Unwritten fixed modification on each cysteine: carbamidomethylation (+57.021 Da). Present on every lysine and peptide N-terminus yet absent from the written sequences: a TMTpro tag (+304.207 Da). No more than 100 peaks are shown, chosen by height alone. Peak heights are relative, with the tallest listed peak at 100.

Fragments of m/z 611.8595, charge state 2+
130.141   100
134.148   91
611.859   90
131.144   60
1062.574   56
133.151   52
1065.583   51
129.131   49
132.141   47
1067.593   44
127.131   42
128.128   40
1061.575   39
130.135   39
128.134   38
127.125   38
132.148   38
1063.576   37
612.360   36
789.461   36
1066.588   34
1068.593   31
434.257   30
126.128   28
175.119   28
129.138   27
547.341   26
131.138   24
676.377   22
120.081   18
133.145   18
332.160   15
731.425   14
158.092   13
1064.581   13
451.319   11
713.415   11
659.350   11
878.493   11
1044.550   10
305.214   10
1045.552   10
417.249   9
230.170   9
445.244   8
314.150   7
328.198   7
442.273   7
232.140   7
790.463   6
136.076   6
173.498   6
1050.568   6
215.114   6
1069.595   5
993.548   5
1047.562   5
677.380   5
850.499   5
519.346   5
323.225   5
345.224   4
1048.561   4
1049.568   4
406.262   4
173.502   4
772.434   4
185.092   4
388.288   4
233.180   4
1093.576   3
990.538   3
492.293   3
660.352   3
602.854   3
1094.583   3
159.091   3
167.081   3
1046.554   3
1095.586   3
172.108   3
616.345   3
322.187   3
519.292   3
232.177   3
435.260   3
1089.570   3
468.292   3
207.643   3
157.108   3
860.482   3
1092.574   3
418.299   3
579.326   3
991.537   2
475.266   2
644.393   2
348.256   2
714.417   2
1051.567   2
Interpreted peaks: imm F 120.081, reporter ion 126.128, reporter ion 127.125, reporter ion 127.131, reporter ion 128.128, reporter ion 128.134, reporter ion 129.131, reporter ion 129.138, reporter ion 130.135, reporter ion 130.141, reporter ion 131.138, reporter ion 131.144, reporter ion 132.141, reporter ion 132.148, reporter ion 133.145, reporter ion 133.151, reporter ion 134.148, y1-H2O 157.108, y1-NH3 158.092, y1 175.119, y2-NH3 215.114, y2 232.140, cleaved tag 305.214, internal PSF-H2O 314.150, y3-NH3 328.198, internal PSF 332.160, y3 345.224, a1 406.262, b1 434.257, b1 M+1 435.260, internal LPSF 445.244, y4-NH3 475.266, y4 492.293, a2 519.346, b2 547.341, y5 579.326, precursor-H2O^2 602.854, precursor^2 611.859, precursor^2 M+1 612.360, b3 644.393, y6-NH3 659.350, y6-NH3 M+1 660.352, y6 676.377, y6 M+1 677.380, b4-H2O 713.415, b4-H2O M+1 714.417, b4 731.425, y7-NH3 772.434, y7 789.461, y7 M+1 790.463, a5 850.499, b5-H2O 860.482, b5 878.493
ID: ELPSFLGR - 0.99
Mods: only the fixed ones; Elemental formula: C50[13C]7H92N12[15N]2O15; Error: +0.2 ppm; Backbone bonds with an ion: 7 of 7; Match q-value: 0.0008; From protein: Protein S100-A4 (S100a4, P05942); Protein's organism: Rattus norvegicus

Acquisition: The biological source of the sample is Rattus norvegicus. Conditions of this sample: material: whole brain. Proteins were digested with trypsin. MS/MS on Orbitrap Fusion, fragmentation by HCD.